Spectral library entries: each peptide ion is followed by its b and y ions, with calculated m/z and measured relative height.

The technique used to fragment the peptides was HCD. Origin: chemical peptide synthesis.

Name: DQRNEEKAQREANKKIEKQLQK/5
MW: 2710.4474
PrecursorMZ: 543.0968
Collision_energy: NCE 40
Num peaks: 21
147.113 999 y1
244.093 155 b2
257.622 72 b4++
275.171 163 y2
322.143 130 b5++
388.255 256 y3
400.194 320 b3
443.771 78 y7++
514.237 248 b4
516.314 230 y4
604.687 174 y15+++
643.279 673 b5
644.409 188 y5
647.008 143 b16+++
690.023 173 b17+++
772.322 317 b6
773.452 209 y6
775.407 126 b19+++
785.372 217 b13++
849.419 243 b14++
886.536 198 y7

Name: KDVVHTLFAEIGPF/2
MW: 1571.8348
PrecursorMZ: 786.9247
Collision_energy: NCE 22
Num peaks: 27
166.086 23 y1
244.129 31 b2
263.139 999 y2
320.160 810 y3
343.198 33 b3
433.245 231 y4
442.266 116 b4
562.287 99 y5
570.806 140 b10++
579.325 145 b5
627.348 200 b11++
633.324 105 y6
655.859 236 b12++
680.373 63 b6
704.385 164 b13++
780.393 176 y7
793.457 219 b7
893.477 43 y8
940.525 129 b8
994.524 45 y9
1011.562 125 b9
1131.583 88 y10
1140.605 299 b10
1230.652 27 y11
1253.689 588 b11
1310.710 482 b12
1444.747 14 y13

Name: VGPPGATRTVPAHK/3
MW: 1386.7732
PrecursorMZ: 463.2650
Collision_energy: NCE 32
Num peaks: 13
147.113 107 y1
157.097 103 b2
254.150 21 b3
284.172 64 y2
452.262 72 y4
519.296 78 y10++
552.812 65 b12++
567.823 999 y11++
616.349 457 y12++
644.860 705 y13++
837.458 32 b9
1037.585 13 y10
1134.638 40 y11

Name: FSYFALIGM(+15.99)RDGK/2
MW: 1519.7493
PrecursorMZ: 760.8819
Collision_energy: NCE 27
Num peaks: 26
147.113 52 y1
204.134 296 y2
235.108 102 b2
319.161 45 y3
398.171 250 b3
453.247 14 y8++
475.262 64 y4
488.766 56 y9++
545.239 77 b4
562.300 225 y10++
616.277 159 b5
622.298 87 y5
643.832 416 y11++
659.318 16 b11++
679.319 999 y6
687.348 206 y12++
792.403 679 y7
842.445 94 b7
905.487 478 y8
976.524 482 y9
1123.593 211 y10
1202.603 23 b10
1286.656 62 y11
1317.630 164 b11
1373.688 20 y12
1374.651 52 b12

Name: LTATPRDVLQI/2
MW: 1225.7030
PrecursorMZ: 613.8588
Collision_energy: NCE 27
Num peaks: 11
132.102 131 y1
215.139 429 b2
260.160 263 y2
387.224 112 b4
840.494 625 y7
854.473 147 b8
941.541 186 y8
967.557 999 b9
1012.579 598 y9
1095.616 118 b10
1113.626 165 y10

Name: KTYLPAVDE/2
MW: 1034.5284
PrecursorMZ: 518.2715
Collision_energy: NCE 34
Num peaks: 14
148.060 588 y1
230.150 54 b2
263.087 999 y2
302.179 48 b5++
337.697 7 b6++
362.156 63 y3
393.213 43 b3
433.193 20 y4
506.297 395 b4
530.246 240 y5
603.350 20 b5
674.387 442 b6
773.456 200 b7
888.483 84 b8

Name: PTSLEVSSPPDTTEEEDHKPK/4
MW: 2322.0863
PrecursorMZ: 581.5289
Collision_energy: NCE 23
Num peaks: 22
147.113 7 y1
199.108 17 b2
244.166 31 y2
255.163 10 y4++
286.140 9 b3
399.224 41 b4
441.719 6 y7++
475.888 11 y12+++
508.239 999 y13+++
509.319 24 y4
528.266 363 b5
537.250 131 y14+++
566.260 19 y15+++
607.288 15 y10++
627.335 187 b6
664.802 28 y11++
713.328 428 y12++
761.855 712 y13++
801.399 59 b8
805.371 216 y14++
848.887 190 y15++
898.421 16 y16++